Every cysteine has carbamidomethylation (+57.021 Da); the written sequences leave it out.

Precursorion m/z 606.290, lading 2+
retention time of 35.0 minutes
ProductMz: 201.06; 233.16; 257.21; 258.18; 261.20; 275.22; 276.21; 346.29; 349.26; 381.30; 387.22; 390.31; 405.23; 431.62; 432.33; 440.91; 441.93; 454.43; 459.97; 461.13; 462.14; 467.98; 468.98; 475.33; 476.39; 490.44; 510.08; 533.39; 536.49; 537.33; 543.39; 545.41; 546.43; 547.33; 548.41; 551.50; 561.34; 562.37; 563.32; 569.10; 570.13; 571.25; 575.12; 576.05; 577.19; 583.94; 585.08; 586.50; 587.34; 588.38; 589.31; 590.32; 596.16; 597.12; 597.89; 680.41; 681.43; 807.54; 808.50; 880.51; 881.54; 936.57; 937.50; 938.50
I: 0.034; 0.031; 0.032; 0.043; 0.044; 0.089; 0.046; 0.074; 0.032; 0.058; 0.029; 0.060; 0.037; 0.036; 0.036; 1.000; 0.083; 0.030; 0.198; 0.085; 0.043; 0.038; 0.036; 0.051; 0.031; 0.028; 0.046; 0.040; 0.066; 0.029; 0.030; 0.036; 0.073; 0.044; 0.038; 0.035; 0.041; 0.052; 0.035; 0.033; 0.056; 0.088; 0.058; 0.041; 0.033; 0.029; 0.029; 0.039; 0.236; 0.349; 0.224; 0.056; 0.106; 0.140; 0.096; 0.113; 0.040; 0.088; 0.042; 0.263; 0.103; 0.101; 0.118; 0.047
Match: EFQKAM[Oxidation]EGQK
Probability: 0.98
Explained intensity: 43%
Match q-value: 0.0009
Protein match: Ryanodine receptor 3 (RYR3, Q15413)
Residues: 3943-3952
Measured neutral mass: 1210.565 Da
Interpreted peaks: 440.91 [b7^2], 880.51 [b7], 587.34 [b5-NH3], 597.12 [precursor-H2O^2], 937.50 [b8], 881.54 [b7+i], 275.22 [y2], 807.54 [y7], 938.50 [b8+i], 258.18 [y2-NH3], 808.50 [y7+i], 533.39 [b4], 586.50 [b5-H2O], 405.23 [b3], 257.21 [y2-H2O], 387.22 [b3-H2O]

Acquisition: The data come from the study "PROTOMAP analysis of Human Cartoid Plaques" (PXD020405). The sample analysed here came from Homo sapiens. Sample details: material: carotid atherosclerotic plaque tissue; clinical group: carotid atherosclerosis; method: SDS-PAGE in-gel tryptic digest, label-free LC-MS/MS; fraction: gel band 9. For digestion, trypsin was used. Fragmentation | CID. Expect fragment mass errors of up to 0.5 m/z.